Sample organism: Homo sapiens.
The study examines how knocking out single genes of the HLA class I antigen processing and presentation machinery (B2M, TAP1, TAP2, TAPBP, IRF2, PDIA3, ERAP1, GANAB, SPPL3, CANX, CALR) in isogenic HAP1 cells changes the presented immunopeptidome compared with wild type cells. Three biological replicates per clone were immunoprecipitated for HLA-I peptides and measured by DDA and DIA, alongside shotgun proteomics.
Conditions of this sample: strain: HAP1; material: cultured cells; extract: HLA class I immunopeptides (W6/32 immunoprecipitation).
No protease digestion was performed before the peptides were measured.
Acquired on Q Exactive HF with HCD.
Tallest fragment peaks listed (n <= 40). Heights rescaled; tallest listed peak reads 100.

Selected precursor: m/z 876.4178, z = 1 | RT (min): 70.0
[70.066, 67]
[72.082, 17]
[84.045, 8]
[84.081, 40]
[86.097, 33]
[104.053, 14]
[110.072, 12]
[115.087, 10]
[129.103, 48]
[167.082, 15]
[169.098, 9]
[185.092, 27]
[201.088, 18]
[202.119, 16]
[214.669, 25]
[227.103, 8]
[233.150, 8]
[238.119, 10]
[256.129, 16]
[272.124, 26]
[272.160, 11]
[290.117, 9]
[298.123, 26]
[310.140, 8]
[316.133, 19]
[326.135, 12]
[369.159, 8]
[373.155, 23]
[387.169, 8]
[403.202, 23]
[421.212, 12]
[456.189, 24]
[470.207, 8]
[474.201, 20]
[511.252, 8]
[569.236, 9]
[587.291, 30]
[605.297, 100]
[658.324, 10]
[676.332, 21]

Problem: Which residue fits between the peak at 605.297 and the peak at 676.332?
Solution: The peaks are 71.035 apart, matching alanine (A) with residue mass 71.037.

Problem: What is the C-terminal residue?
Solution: L/I = leucine or isoleucine.

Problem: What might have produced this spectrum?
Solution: AEAPSMGTL (confident)

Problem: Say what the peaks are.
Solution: 605.297 y6 | 70.066 immonium P | 86.097 immonium L/I | 587.291 y6-H2O | 185.092 int(PS) | 298.123 int(PSM-H2O) | 272.124 b3 | 403.202 y4-H2O | 373.155 int(PSMG) | 676.332 y7 | 474.201 int(PSMGT) | 316.133 int(PSM) | 201.088 b2 | 256.129 int(APS) | 167.082 int(PS-H2O) | 104.053 immonium M | 421.212 y4 | 272.160 y3-H2O | 238.119 int(APS-H2O) | 658.324 y7-H2O | 290.117 int(MGT) | 569.236 b6-H2O | 169.098 int(AP) | 233.150 y2 | 387.169 int(APSM) | 84.045 immonium E-H2O

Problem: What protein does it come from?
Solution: Solute carrier family 12 member 4 (SLC12A4, Q9UP95), residues 113 to 121.

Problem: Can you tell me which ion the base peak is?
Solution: m/z 605.297, ion y6, the last 6 residues (PSMGTL), charge 1+.

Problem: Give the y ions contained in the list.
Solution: y2, y4, y6 and y7.